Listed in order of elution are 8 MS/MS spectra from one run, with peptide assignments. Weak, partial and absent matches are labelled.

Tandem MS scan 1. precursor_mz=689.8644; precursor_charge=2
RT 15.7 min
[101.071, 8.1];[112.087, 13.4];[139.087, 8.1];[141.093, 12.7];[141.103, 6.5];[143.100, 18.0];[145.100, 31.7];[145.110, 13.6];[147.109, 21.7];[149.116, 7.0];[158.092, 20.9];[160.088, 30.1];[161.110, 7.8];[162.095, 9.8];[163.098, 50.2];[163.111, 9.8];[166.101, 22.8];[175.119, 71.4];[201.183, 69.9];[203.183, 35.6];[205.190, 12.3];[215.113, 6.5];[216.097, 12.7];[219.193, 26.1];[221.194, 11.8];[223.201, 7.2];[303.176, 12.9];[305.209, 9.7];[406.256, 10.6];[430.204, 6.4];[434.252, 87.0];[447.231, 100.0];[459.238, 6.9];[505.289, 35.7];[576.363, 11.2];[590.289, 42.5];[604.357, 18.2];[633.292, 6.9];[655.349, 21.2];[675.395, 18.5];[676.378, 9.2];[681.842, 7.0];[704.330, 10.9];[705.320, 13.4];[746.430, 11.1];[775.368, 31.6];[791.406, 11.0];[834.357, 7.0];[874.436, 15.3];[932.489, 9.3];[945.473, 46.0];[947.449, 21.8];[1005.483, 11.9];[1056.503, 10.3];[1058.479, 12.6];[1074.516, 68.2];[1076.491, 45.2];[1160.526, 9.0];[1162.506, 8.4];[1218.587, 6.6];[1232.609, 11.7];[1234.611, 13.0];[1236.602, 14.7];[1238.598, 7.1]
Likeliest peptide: [iTRAQ8plex]-EAVAAADSQGR
Match confidence: 0.99
Calculated mass: 1377.7155 Da | Cleavages seen: 7 of 10 | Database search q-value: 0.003 | Termini: one end was not made by the enzyme
Matched peaks: 101.071 -> imm. Q, 112.087 -> imm. R-NH3, 158.092 -> y1-NH3, 175.119 -> y1, 215.113 -> y2-NH3, 305.209 -> cleaved tag, 406.256 -> a1, 430.204 -> y4-NH3, 434.252 -> b1, 447.231 -> y4, 505.289 -> b2, 576.363 -> a3, 604.357 -> b3, 633.292 -> y6, 675.395 -> b4, 704.330 -> y7, 746.430 -> b5, 775.368 -> y8, 874.436 -> y9, 932.489 -> b7, 945.473 -> y10

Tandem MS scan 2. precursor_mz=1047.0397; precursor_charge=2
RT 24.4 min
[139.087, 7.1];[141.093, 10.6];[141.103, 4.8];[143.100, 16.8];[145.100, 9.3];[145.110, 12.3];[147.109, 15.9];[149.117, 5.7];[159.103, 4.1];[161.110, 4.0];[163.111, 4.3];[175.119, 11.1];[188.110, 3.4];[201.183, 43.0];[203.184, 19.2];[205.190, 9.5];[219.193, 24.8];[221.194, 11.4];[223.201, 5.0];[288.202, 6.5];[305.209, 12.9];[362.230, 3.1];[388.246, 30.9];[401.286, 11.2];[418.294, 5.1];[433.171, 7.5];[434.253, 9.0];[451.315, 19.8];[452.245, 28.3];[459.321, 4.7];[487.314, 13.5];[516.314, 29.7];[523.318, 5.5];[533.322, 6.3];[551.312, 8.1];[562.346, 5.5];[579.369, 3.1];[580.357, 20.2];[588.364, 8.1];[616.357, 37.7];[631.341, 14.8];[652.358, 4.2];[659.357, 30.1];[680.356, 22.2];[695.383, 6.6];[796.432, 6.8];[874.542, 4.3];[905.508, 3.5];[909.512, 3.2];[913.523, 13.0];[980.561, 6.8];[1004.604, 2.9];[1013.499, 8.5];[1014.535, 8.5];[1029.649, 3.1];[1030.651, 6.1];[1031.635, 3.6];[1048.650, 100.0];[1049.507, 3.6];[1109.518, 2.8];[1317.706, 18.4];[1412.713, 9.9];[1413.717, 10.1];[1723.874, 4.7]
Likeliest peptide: [iTRAQ8plex]-M[Oxidation]VEPGYDALTDEK[iTRAQ8plex] picked at isotope +1
Match confidence: 0.99
Calculated mass: 2091.0655 Da | Cleavages seen: 8 of 12 | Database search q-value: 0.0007
Matched peaks: 305.209 -> cleaved tag, 451.315 -> y1, 452.245 -> b1, 487.314 -> b2-CH4SO, 523.318 -> a2, 551.312 -> b2, 562.346 -> y2-H2O, 580.357 -> y2, 616.357 -> b3-CH4SO, 652.358 -> a3, 680.356 -> b3, 695.383 -> y3, 796.432 -> y4, 909.512 -> y5, 1014.535 -> prec-CH4SO^2+, 1412.713 -> y10, 1413.717 -> y10 M+1

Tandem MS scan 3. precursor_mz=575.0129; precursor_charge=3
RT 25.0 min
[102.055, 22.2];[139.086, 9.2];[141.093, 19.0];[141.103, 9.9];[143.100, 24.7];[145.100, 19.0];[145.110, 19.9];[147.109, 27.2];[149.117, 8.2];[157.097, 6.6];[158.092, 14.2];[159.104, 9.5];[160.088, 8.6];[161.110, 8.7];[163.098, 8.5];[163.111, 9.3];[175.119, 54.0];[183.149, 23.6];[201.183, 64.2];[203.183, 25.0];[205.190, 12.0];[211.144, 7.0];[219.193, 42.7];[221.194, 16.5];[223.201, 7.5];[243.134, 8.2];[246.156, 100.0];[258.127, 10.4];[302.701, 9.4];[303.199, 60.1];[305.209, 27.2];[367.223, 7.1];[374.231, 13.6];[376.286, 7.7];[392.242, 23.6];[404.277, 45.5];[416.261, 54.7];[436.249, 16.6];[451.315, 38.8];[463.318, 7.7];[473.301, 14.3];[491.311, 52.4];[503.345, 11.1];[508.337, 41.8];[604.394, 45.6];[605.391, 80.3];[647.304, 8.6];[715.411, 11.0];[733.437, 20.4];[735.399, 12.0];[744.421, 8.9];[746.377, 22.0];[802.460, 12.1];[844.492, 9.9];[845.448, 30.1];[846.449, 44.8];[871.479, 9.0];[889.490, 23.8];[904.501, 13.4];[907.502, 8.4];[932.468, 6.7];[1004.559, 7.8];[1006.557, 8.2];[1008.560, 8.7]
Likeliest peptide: [iTRAQ8plex]-SVLESSPLPGK[iTRAQ8plex] picked at isotope +1
Match confidence: 0.99
Calculated mass: 1721.0185 Da | Cleavages seen: 9 of 10 | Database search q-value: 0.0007
Matched peaks: 102.055 -> imm. E, 246.156 -> y2-NH3^2+, 303.199 -> y3^2+, 305.209 -> cleaved tag, 392.242 -> b1, 451.315 -> y1, 463.318 -> a2, 473.301 -> b2-H2O, 491.311 -> b2, 508.337 -> y2, 604.394 -> b3, 605.391 -> y3, 733.437 -> b4, 802.460 -> b5-H2O, 889.490 -> b6-H2O, 907.502 -> b6, 1004.559 -> b7

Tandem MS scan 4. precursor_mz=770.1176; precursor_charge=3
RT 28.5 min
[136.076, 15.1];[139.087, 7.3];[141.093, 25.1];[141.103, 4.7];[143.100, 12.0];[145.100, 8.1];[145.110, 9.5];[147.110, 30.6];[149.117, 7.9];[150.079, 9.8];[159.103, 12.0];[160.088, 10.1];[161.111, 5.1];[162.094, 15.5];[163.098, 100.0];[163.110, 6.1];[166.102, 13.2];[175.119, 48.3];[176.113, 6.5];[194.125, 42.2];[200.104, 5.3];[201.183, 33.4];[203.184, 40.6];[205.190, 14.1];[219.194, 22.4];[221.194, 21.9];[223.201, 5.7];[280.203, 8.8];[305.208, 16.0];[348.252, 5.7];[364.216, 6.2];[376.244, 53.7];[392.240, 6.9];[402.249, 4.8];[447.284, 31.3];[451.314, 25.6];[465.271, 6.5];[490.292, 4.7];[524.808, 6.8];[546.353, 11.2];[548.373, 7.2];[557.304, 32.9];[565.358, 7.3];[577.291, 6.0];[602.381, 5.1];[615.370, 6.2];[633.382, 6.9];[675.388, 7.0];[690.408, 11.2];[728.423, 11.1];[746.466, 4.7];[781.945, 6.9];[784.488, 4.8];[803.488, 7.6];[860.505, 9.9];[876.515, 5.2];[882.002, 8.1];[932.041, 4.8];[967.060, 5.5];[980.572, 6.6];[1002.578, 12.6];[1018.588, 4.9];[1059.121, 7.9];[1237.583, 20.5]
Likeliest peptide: not identified

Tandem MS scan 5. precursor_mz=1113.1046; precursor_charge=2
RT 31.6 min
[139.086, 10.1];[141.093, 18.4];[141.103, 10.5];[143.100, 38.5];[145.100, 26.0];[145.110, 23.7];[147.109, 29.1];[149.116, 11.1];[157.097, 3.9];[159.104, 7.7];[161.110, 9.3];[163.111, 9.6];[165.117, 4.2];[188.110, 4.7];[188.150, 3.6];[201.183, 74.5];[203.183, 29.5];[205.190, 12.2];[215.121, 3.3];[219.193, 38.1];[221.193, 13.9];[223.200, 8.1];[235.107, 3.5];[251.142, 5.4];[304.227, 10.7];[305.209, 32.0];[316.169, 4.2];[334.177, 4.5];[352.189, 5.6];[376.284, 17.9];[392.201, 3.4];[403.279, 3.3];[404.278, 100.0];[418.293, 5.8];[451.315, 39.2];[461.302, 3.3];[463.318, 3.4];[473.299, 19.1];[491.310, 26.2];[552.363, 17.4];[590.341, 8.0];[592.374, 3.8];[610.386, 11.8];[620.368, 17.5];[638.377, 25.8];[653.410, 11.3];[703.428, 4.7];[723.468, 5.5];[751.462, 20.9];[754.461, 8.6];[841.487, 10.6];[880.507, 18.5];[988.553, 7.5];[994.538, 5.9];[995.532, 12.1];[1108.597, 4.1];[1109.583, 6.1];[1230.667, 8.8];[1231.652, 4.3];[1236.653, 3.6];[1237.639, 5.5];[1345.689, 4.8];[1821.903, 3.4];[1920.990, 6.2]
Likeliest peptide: [iTRAQ8plex]-VSFLEN[Deamidated]NQFSTTTK[iTRAQ8plex]
Match confidence: 0.70
Close rivals: [iTRAQ8plex]-VSFLENN[Deamidated]QFSTTTK[iTRAQ8plex] (0.05); [iTRAQ8plex]-VSFLENNQ[Deamidated]FSTTTK[iTRAQ8plex] (0.05); [iTRAQ8plex]-VSFLENNQFSTTTK[iTRAQ8plex] picked at isotope +1 (0.05)
Deamidation and a 13C precursor both add about 1 Da.
Matched peaks, assuming the first: 235.107 -> int SF, 305.209 -> cleaved tag, 376.284 -> a1, 404.278 -> b1, 451.315 -> y1, 463.318 -> a2, 473.299 -> b2-H2O, 491.310 -> b2, 552.363 -> y2, 610.386 -> a3, 620.368 -> b3-H2O, 638.377 -> b3, 653.410 -> y3, 723.468 -> a4, 751.462 -> b4, 754.461 -> y4, 841.487 -> y5, 880.507 -> b5, 988.553 -> y6, 995.532 -> b6, 1109.583 -> b7, 1230.667 -> y8, 1237.639 -> b8, 1345.689 -> y9, 1821.903 -> y13

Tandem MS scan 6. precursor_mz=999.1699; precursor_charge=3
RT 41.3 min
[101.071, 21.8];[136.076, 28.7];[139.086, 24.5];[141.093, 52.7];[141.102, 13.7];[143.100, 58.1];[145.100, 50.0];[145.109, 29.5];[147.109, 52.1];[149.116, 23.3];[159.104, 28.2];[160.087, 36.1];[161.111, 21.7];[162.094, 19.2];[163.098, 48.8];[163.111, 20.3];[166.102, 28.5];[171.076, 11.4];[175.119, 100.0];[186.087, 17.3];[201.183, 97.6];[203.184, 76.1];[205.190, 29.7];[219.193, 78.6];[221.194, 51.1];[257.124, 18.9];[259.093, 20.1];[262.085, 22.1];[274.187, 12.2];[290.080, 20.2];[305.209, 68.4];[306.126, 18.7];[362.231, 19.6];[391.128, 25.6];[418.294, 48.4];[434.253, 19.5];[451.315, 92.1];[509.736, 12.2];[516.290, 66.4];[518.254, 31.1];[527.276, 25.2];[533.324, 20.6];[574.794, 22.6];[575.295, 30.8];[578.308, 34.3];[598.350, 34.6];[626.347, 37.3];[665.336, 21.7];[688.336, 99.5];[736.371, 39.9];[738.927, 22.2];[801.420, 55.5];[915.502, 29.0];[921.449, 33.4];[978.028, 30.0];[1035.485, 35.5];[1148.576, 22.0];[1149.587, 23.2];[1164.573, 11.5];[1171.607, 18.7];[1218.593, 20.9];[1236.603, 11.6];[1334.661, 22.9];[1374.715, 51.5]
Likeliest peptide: [iTRAQ8plex]-GTN[Deamidated]SAGQNLSVTC[Carbamidomethyl]EVQQLLGDNQVR picked at isotope +2
Match confidence: 0.65
Matched peaks: 101.071 -> imm. Q, 175.119 -> y1, 257.124 -> int AGQ, 274.187 -> y2, 305.209 -> cleaved tag, 362.231 -> b1, 391.128 -> int TC[Carbamidomethyl]E, 516.290 -> y4, 578.308 -> b3, 626.347 -> y11-H2O^2+, 665.336 -> b4, 688.336 -> y6, 736.371 -> b5, 801.420 -> y7, 921.449 -> b7, 1035.485 -> b8, 1148.576 -> b9, 1149.587 -> b9 M+1, 1218.593 -> b10-NH3, 1334.661 -> b11

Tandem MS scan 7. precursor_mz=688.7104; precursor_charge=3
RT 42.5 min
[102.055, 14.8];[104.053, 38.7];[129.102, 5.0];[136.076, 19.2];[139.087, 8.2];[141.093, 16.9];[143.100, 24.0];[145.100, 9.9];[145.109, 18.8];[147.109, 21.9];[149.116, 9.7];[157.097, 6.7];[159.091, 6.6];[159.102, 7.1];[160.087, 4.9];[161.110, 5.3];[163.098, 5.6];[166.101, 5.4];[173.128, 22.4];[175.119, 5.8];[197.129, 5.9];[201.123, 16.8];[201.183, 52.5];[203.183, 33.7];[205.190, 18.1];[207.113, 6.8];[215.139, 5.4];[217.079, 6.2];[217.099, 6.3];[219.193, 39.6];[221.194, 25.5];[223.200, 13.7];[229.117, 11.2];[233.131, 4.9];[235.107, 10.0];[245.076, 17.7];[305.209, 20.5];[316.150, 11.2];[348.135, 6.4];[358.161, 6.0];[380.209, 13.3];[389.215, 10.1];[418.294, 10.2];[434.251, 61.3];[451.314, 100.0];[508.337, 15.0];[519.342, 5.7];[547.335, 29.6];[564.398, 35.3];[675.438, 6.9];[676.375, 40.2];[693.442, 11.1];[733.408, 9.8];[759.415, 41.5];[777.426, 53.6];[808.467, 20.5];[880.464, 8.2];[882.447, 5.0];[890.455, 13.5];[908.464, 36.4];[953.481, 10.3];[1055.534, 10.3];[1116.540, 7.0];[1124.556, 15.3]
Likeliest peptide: [iTRAQ8plex]-EIETMFSLDELK[iTRAQ8plex] picked at isotope +1
Match confidence: 0.99
Calculated mass: 2062.1118 Da | Cleavages seen: 10 of 11 | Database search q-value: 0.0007
Matched peaks: 102.055 -> imm. E, 104.053 -> imm. M, 173.128 -> int SL-CO, 201.123 -> int SL, 207.113 -> int FS-CO, 217.079 -> int DE-CO, 229.117 -> int LD, 235.107 -> int FS, 245.076 -> int DE, 305.209 -> cleaved tag, 316.150 -> int SLD, 358.161 -> int LDE, 434.251 -> b1, 451.314 -> y1, 519.342 -> a2, 547.335 -> b2, 564.398 -> y2, 675.438 -> y3-H2O, 676.375 -> b3, 693.442 -> y3, 759.415 -> b4-H2O, 777.426 -> b4, 808.467 -> y4, 880.464 -> a5, 890.455 -> b5-H2O, 908.464 -> b5, 1055.534 -> b6, 1124.556 -> b7-H2O

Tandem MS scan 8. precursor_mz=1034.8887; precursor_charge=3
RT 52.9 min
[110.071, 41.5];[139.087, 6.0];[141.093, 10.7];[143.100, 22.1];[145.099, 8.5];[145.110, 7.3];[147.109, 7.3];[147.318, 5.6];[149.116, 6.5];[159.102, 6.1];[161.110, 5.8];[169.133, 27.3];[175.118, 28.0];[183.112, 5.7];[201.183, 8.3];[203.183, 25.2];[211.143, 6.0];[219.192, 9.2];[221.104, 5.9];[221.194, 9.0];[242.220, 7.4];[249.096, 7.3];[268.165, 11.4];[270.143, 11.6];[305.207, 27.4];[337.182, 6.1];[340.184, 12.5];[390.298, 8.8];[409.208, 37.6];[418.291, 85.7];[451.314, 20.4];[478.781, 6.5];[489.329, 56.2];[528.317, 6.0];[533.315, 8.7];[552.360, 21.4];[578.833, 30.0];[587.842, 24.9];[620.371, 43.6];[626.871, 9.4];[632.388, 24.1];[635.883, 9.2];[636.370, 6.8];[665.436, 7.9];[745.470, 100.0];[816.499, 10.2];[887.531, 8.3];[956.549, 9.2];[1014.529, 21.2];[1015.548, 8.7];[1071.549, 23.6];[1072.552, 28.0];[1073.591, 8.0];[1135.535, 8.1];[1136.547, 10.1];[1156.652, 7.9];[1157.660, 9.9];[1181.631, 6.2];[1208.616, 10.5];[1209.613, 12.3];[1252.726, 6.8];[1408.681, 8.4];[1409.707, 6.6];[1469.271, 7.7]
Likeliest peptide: [iTRAQ8plex]-IAMPVASVTIVELAEHGPLFQVM[Oxidation]GDR picked at isotope +2
Match confidence: 0.85
Calculated mass: 3099.6404 Da | Cleavages seen: 8 of 25 | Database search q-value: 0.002
Matched peaks: 110.071 -> imm. H, 175.118 -> y1, 268.165 -> int PVA, 390.298 -> a1, 418.291 -> b1, 489.329 -> b2, 620.371 -> b3, 816.499 -> b5, 887.531 -> b6, 956.549 -> b7-H2O, 1014.529 -> y18^2+, 1071.549 -> y10-CH4SO, 1072.552 -> y10-CH4SO M+1, 1135.535 -> y10, 1136.547 -> y10 M+1, 1156.652 -> b9-H2O, 1157.660 -> b9-H2O M+1, 1181.631 -> b20-H2O^2+, 1208.616 -> y11-CH4SO, 1209.613 -> y11-CH4SO M+1, 1408.681 -> y13-CH4SO

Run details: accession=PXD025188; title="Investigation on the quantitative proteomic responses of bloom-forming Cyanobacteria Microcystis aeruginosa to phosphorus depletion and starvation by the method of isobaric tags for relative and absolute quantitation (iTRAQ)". Sample organism: Microcystis aeruginosa. Conditions of this sample: strain: FACHB-905; material: cells; medium: BG-11 with varied phosphorus; time: 7 days; mixed conditions: phosphorus 5.4 mg/L (2 replicates), 0.054 mg/L (3 replicates), 0 mg/L (3 replicates); fraction: SCX fraction 5. Digestion protease: trypsin. Instrument: Q Exactive HF (fragmentation by HCD).